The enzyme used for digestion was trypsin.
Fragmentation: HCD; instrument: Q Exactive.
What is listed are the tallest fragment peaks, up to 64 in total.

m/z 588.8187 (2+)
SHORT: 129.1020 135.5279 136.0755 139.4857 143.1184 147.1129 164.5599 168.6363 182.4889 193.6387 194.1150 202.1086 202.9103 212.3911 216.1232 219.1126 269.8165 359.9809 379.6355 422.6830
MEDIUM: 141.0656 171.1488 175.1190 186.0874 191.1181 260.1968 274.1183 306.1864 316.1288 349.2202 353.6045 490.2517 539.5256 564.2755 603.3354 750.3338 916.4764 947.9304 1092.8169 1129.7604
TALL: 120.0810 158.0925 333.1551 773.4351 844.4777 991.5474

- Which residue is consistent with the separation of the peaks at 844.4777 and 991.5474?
  Here the gap is 147.0697, a match for phenylalanine (F) with its residue mass of 147.0684.

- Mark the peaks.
  120.0810 -> immonium F | 129.1020 -> y(1)-H2O | 147.1129 -> y(1) | 158.0925 -> a(2) | 186.0874 -> b(2) | 191.1181 -> AF-CO internal | 219.1126 -> AF internal | 260.1968 -> y(2) | 316.1288 -> b(3)-NH3 | 333.1551 -> b(3) | 490.2517 -> y(4) | 603.3354 -> y(5) | 773.4351 -> y(7) | 844.4777 -> y(8) | 991.5474 -> y(9)

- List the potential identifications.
  NAFAGLLDDLK, probability 99%

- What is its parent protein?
  Circularly permuted ATP-grasp type 2 domain-containing protein (THSYN_02800, A0A2K8U375), residues 26 to 36.